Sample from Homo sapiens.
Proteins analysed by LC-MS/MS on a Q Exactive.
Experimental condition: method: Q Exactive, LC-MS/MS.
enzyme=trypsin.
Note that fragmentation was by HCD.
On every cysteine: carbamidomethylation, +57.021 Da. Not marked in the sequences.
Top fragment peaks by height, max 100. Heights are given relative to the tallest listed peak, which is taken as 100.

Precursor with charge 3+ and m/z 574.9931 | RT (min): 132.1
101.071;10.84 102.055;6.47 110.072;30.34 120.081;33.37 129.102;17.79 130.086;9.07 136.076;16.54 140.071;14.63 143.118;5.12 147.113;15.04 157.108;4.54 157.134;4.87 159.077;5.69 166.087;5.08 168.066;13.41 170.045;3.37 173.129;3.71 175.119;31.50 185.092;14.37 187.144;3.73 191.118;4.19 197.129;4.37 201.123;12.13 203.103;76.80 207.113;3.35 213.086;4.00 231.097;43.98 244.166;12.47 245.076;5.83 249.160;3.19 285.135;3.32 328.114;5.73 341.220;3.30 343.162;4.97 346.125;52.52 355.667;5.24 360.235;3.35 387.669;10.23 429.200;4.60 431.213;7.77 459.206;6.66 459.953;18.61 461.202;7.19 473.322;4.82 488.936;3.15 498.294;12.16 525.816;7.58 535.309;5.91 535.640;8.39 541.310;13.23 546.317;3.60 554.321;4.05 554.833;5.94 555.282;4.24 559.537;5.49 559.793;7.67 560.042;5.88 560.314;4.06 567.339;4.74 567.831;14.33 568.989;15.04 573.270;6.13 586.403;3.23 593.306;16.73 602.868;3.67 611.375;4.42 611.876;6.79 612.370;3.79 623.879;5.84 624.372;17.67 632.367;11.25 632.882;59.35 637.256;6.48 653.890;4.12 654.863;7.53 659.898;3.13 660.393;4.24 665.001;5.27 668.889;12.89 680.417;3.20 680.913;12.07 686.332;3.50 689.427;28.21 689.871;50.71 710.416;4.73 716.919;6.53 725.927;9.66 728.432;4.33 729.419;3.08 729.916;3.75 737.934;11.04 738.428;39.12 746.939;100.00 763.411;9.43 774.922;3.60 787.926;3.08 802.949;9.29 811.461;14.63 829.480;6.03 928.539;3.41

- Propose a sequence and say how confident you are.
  {"TEDIITAIRHLRER": "near certain, 99%"}

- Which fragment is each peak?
  102.055  imm. E
110.072  imm. H
157.108  y1-H2O
175.119  y1
203.103  a2
213.086  b2-H2O
231.097  b2
245.076  int. ED
328.114  b3-H2O
346.125  b3
431.213  a4
459.206  b4
459.953  y11+++
498.294  y12+++
525.816  y8++
541.310  y13+++
567.339  y9-H2O++
567.831  y9-NH3++
568.989  prec-H2O+++
623.879  y10-H2O++
624.372  y10-NH3++
632.882  y10++
680.417  y11-H2O++
680.913  y11-NH3++
689.427  y11++
737.934  y12-H2O++
738.428  y12-NH3++
746.939  y12++
774.922  b13++
802.949  y13-NH3++
811.461  y13++